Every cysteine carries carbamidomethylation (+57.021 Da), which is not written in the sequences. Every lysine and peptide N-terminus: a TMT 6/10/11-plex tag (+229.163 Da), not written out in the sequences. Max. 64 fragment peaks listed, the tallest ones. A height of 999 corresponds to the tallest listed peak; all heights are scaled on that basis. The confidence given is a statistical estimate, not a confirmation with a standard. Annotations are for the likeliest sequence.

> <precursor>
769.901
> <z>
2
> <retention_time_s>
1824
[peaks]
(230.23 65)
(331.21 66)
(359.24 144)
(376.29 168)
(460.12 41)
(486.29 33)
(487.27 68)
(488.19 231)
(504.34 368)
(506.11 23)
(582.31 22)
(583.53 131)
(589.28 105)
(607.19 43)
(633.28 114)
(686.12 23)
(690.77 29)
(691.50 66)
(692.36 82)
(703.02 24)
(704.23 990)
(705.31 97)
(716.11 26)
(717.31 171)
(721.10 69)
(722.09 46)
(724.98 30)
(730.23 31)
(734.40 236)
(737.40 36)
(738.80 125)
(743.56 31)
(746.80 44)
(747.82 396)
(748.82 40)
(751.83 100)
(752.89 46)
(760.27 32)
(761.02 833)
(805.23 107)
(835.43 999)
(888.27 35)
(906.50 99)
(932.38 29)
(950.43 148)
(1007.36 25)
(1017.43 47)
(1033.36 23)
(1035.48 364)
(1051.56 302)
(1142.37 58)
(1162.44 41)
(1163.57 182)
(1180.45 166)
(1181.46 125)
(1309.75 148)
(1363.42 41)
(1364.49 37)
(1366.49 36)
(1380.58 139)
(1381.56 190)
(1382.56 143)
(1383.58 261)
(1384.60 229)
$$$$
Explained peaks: 376.29: y1, 504.34: y2, 633.28: y3, 734.40: y4, 835.43: y5, 950.43: y6, 1051.56: y7, 1180.45: y8, 359.24: b1, 488.19: b2, 589.28: b3, 704.23: b4, 805.23: b5, 906.50: b6, 1035.48: b7, 486.29: y2-18, 487.27: y2-17, 717.31: y4-17, 932.38: y6-18, 1017.43: b7-18, 331.21: a1, 460.12: a2, 1007.36: a7, 1163.57: b8 or y8-17, 761.02: p-18(2+), 705.31: b4 iso1, 1181.46: y8 iso1
Sequences that fit:
1. EETDTTEQK (99%)
PTMs: only the fixed ones; Formula: C58[13C]8H109N13[15N]2O26; Intensity explained: 68%; Bonds covered: 8 of 8; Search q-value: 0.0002; Observed mass: 1537.787 Da

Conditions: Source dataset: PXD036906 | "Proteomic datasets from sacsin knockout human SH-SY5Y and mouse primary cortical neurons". The analysed material came from Mus musculus. Cleaved with trypsin. The data were collected using CID fragmentation. Fragment tolerance: 0.5 m/z.